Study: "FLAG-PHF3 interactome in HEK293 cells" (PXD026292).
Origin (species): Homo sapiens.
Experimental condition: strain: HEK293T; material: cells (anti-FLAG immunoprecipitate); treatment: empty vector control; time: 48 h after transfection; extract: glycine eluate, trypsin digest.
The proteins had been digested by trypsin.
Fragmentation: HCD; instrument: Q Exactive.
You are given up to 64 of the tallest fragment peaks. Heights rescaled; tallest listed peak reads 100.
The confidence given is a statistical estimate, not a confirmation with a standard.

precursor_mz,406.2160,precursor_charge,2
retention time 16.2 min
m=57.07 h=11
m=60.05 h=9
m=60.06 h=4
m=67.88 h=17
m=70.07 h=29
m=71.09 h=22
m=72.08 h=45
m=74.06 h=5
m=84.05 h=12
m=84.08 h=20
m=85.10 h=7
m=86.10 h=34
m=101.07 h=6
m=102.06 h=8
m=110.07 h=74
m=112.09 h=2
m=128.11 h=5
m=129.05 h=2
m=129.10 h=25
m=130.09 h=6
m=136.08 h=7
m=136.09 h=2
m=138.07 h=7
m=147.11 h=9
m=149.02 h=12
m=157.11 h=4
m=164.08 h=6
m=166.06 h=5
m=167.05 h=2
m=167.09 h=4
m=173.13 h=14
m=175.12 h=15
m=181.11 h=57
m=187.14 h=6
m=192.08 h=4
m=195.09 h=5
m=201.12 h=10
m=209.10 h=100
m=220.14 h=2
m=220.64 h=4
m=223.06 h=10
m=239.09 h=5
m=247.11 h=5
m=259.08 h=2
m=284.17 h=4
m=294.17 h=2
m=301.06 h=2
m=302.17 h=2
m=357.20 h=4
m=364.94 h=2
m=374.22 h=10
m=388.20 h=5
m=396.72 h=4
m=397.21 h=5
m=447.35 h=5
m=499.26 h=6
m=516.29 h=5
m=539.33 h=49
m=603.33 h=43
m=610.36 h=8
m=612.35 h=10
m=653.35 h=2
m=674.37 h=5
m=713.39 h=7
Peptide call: HAPAM[Oxidation]LR, 0.80; alternatively something unlisted, 0.20
Measured neutral mass: 810.417 Da
Fragment matches: {"y1": 175.12, "y5": 603.33, "y5^2": 302.17, "y6": 674.37, "b2": 209.10, "y1-H2O": 157.11, "y5-CH4SO": 539.33, "y6-CH4SO": 610.36, "a2": 181.11, "parent-CH4SO^2": 374.22, "parent-H2O^2": 397.21, "P immonium": 70.07, "L/I immonium": 86.10, "H immonium": 110.07, "R-NH3 immonium": 112.09}